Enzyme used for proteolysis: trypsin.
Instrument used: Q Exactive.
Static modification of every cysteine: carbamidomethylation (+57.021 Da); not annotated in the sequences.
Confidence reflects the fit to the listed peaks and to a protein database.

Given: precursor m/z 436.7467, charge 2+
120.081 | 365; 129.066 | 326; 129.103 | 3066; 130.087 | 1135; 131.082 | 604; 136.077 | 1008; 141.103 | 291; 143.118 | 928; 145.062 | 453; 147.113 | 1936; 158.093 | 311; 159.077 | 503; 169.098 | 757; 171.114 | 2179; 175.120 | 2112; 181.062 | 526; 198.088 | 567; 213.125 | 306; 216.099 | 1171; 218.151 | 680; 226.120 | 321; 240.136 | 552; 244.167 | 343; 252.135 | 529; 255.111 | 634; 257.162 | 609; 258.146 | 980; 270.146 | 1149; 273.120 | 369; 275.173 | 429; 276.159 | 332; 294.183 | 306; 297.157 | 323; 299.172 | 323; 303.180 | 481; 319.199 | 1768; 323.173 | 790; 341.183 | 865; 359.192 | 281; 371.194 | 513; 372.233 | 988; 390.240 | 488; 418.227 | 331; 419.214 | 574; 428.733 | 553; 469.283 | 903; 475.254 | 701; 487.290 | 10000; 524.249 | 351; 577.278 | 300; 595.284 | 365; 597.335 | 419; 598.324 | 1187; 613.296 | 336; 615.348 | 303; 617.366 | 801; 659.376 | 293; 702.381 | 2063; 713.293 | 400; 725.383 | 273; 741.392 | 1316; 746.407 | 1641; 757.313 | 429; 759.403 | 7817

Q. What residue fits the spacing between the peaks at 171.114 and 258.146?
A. A gap of 87.032 fits serine (S), residue mass 87.032.

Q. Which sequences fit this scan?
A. IGSQPATAK, probability 99%

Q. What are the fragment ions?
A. 129.10 -> y1-H2O, 130.09 -> y1-NH3, 141.10 -> int PA-CO, 143.12 -> a2, 145.06 -> int GS, 147.11 -> y1, 169.10 -> int PA, 171.11 -> b2, 198.09 -> int SQ-H2O, 216.10 -> int SQ, 218.15 -> y2, 226.12 -> int QP, 240.14 -> b3-H2O, 252.14 -> int PAT-H2O, 255.11 -> int GSQ-H2O, 258.15 -> b3, 270.15 -> int PAT, 273.12 -> int GSQ, 297.16 -> int QPA, 299.17 -> y6-H2O++, 319.20 -> y3, 341.18 -> int PATA, 390.24 -> y4, 469.28 -> y5-H2O, 487.29 -> y5, 597.34 -> y6-H2O, 598.32 -> y6-NH3, 615.35 -> y6, 702.38 -> y7, 741.39 -> y8-H2O, 759.40 -> y8